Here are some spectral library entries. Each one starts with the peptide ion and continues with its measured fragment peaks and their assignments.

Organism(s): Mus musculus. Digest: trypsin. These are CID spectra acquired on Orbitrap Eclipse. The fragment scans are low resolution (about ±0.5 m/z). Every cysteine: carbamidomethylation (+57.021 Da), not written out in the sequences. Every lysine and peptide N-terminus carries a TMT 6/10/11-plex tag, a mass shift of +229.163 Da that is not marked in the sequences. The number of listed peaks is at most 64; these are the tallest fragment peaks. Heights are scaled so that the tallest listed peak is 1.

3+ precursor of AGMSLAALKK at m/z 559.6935
230.29[0.106]
272.25[0.092]
301.12[0.038] = b1
345.22[0.057]
376.32[0.369] = y1
377.29[0.038] = y1+i
401.12[0.052]
423.84[0.051]
445.40[0.035]
457.82[0.036]
459.47[0.119] = y4(2+)
473.33[0.157]
489.27[0.085] = b3
494.72[0.060]
501.91[0.050]
503.61[0.042]
507.30[0.066]
509.67[0.049]
513.78[0.036]
516.35[0.074]
524.36[0.051]
530.11[0.068]
530.64[0.046]
531.25[0.037]
532.34[0.161]
533.26[0.049]
538.01[0.066]
539.24[0.113]
542.35[0.200]
543.63[0.079]
544.47[0.090]
545.19[0.041]
545.68[0.043]
547.57[0.049]
549.34[0.040]
550.79[0.335]
553.55[0.071]
554.21[0.061]
595.21[0.050]
605.40[0.044]
651.25[0.077]
651.93[0.092]
652.51[0.042]
660.75[0.055]
667.45[0.116]
689.09[0.237] = y9(2+)
690.15[0.039]
694.57[0.050]
716.14[0.067]
718.14[0.050]
718.67[0.038]
724.75[0.255]
733.49[0.044] = y2
751.49[0.066]
752.25[0.055]
753.21[0.123]
759.80[0.035]
760.29[0.443] = b6
760.81[0.478]
761.30[0.517]
762.10[1.000]
847.54[0.144]
961.43[0.037]
964.69[0.041]
Probability: 99%

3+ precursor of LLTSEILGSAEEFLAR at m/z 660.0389
246.18[0.209] = y2
359.28[0.106] = y3
443.84[0.356] = b6(2+)
489.97[0.091]
500.42[0.391] = b7(2+)
506.38[0.184] = y4
522.29[0.062]
528.77[0.328] = b8(2+)
529.49[0.116]
532.23[0.123]
542.35[0.162]
546.74[0.091] = y10(2+)
550.20[0.078]
555.10[0.070]
563.54[0.226] = b9-H2O(2+)
568.12[0.458]
572.43[0.167] = b9(2+)
573.24[0.059]
585.91[0.071]
588.07[0.062]
589.30[0.063]
590.35[0.062]
591.96[0.066]
592.96[0.080]
597.07[0.057]
598.88[0.500] = b10-H2O(2+)
599.81[0.076]
602.11[0.095]
603.24[0.113] = y11(2+)
607.78[0.067] = b10(2+)
613.92[0.071]
616.27[0.155]
621.98[0.081]
624.04[0.188]
625.15[0.080]
629.14[0.088]
630.92[0.057]
632.96[0.097]
635.37[0.150] = y5
636.90[0.104]
642.05[1.000]
643.27[0.205]
647.77[0.092]
648.33[0.087]
651.17[0.264]
672.78[0.056]
677.86[0.252]
736.79[0.174]
737.52[0.087]
764.38[0.347] = y6
765.37[0.079] = y6+i
773.52[0.166] = b5
810.30[0.382] = b13(2+)
810.90[0.152]
835.37[0.102] = y7
867.15[0.670] = b14(2+)
886.51[0.253] = b6
887.47[0.085] = b6+i
902.68[0.415] = b15(2+)
922.38[0.091] = y8
961.53[0.175]
979.41[0.256] = y9
980.37[0.119] = y9+i
999.61[0.084] = b7
Probability: 99%

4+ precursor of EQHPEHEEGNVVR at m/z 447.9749
175.15[0.141] = y1
274.21[0.334] = y2
290.39[0.055]
298.22[0.052]
298.75[0.316]
312.72[0.225] = b3(2+)
320.52[0.072]
329.96[0.095]
344.13[0.065]
359.26[0.342] = b1
363.76[0.137]
373.13[0.585] = y3 or b7(3+)
376.55[0.055]
383.61[0.275]
389.33[0.321] = y10(3+)
393.27[0.153]
397.25[0.068]
401.94[0.060] = y7(2+)
406.64[0.245]
409.85[0.109]
412.04[0.057]
415.96[1.000] = b8(3+)
418.98[0.227]
423.39[0.244]
424.83[0.123]
425.68[0.099]
429.02[0.086]
430.06[0.294]
430.97[0.210]
432.09[0.707]
432.85[0.099]
433.59[0.125]
435.11[0.837] = y11(3+) or b9(3+)
436.91[0.184]
439.19[0.553]
440.46[0.146]
457.91[0.086]
463.70[0.089]
466.07[0.273]
470.22[0.079]
471.83[0.540]
472.92[0.413]
477.76[0.129]
480.37[0.293]
487.30[0.378] = y4 or b2
488.40[0.065]
494.37[0.921] = b6(2+)
496.60[0.082]
498.08[0.061]
506.06[0.109]
511.28[0.067]
521.07[0.189]
544.37[0.550] = y5
545.37[0.130] = y5+i
558.91[0.256] = b7(2+)
565.61[0.082]
574.65[0.331]
583.48[0.765] = y10(2+)
623.28[0.158] = b8(2+)
624.34[0.229] = b3
651.97[0.132] = y11(2+) or b9(2+)
673.38[0.113] = y6
709.03[0.311] = b10(2+)
758.43[0.054] = b11(2+)
Probability: 99%